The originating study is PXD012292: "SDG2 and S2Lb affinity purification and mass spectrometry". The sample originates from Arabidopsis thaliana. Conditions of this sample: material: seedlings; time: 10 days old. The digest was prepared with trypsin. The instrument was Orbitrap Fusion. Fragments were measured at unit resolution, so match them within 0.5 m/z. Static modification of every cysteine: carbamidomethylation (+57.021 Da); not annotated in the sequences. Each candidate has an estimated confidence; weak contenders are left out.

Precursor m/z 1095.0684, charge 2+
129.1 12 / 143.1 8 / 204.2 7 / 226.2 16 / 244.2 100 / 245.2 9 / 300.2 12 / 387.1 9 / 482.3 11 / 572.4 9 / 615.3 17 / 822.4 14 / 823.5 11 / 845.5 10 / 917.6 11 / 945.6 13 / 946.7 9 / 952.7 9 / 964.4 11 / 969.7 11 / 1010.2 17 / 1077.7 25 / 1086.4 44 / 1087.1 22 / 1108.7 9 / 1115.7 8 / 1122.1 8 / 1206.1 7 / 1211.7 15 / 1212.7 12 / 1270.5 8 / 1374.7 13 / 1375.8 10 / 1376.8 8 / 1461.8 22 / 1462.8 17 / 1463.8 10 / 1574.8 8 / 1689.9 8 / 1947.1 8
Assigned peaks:
m/z 244.2: y2 +PK
m/z 572.4: y5 +NTI
m/z 822.4: y7 +HL
m/z 969.7: y8 +F
m/z 1211.7: y10 +NQ
m/z 1374.7: y11 +Y
m/z 1461.8: y12 +S
m/z 1574.8: y13 +L
m/z 1689.9: y14 +D
m/z 845.5: y14^2
m/z 945.6: y16^2 +SL
m/z 1010.2: y17^2 +E
m/z 300.2: b3 +GIE
m/z 387.1: b4 +S
m/z 615.3: b6 +LD
m/z 129.1: y1-18
m/z 226.2: y2-18
m/z 482.3: b5-18
m/z 143.1: a2
m/z 1086.4: precursor-18^2
m/z 1087.1: precursor-17^2
m/z 1212.7: y10 iso1
m/z 1375.8: y11 iso1
m/z 1462.8: y12 iso1
Call: GIESLDLSYNQFHLNTIPK
Posterior probability: 0.99
Could also be: none
Modifications: none; Elemental formula: C99H153N25O31; Error: +2.7 ppm; Share of listed intensity explained: 73%; Backbone bonds with an ion: 12 of 18; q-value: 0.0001; Precursor neutral mass: 2188.122 Da; Residues whose order the peaks leave open: G1-I2, N10-Q11, H13-L14, N15-I17, P18-K19